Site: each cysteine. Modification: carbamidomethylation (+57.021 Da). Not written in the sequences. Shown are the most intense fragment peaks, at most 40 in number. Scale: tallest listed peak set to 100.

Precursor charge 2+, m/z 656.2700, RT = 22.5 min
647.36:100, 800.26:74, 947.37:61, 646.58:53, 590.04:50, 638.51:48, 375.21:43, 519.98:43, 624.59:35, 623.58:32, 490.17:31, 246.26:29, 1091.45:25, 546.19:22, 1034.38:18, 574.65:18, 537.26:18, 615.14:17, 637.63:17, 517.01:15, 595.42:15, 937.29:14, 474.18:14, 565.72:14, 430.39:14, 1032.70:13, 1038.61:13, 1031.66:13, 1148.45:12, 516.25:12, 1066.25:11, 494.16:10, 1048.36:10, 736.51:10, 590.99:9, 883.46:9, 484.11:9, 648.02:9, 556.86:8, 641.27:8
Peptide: YGGSFM(ox)YDEAR (confidence 99%)
Elemental formula: C57H78N14O20S | Error: +1.3 ppm | Explained intensity: 54% | Protein match: Acetylglutamate kinase (argB, A0A1F2PIW9) | Residues: 30-40 | Protein's organism: Acetobacterium wieringae | Observed mass: 1310.525 Da | Stretches of unproven order: M6-Y7, A10-R11
What each peak is: {"246.26": "y(2)", "375.21": "y(3)", "474.18": "y(7)++", "490.17": "y(4)", "494.16": "b(5)-H2O", "537.26": "y(9)-H2O++", "546.19": "y(9)++", "565.72": "y(10)-H2O++", "574.65": "y(10)++", "641.27": "b(6)-H2O", "647.36": "parent-H2O++", "800.26": "y(6)", "937.29": "b(8)", "947.37": "y(7)", "1034.38": "y(8)", "1048.36": "b(9)-H2O", "1066.25": "b(9)", "1091.45": "y(9)", "1148.45": "y(10)"}

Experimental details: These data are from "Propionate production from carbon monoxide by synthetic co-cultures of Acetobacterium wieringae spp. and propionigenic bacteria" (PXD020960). The study covers Acetobacterium wieringae and Anaerotignum neopropionicum DSM 3847. The protease here was trypsin. MS/MS on LTQ Orbitrap, fragmentation by CID. Fragment tolerance: 0.5 m/z.